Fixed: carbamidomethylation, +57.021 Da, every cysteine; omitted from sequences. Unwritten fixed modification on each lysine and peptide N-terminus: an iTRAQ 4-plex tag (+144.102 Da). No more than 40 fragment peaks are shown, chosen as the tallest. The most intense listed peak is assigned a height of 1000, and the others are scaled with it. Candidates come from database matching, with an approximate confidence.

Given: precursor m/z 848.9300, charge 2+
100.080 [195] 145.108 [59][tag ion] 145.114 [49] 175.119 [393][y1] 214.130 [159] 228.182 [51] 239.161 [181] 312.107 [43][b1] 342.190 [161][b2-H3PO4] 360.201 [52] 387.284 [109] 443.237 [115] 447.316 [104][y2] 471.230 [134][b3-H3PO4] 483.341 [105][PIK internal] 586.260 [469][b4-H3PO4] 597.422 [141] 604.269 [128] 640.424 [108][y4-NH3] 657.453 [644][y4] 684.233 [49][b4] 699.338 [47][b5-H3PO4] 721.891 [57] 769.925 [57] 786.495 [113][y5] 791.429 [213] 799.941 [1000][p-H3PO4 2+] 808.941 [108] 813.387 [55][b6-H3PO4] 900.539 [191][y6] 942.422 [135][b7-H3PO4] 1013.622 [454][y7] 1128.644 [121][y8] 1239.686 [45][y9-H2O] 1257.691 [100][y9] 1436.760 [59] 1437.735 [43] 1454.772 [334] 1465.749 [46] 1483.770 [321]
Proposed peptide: S[+79.9663]QEDLNEPIKR
Chance of being right: 0.99
Molecular formula: C63[13C]6H118N19[15N]2O26P
Monoisotopic mass: 1695.8437 Da
Error: +1.1 ppm
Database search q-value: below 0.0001
Protein's organism: Mus musculus
Measured neutral mass: 1695.845 Da

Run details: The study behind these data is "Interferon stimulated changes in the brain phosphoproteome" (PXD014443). Sample organism: Mus musculus. Conditions of this sample: material: primary astrocytes; extract: singly phosphorylated peptides; fraction: 2. Digestion enzyme: trypsin. Run on Q Exactive.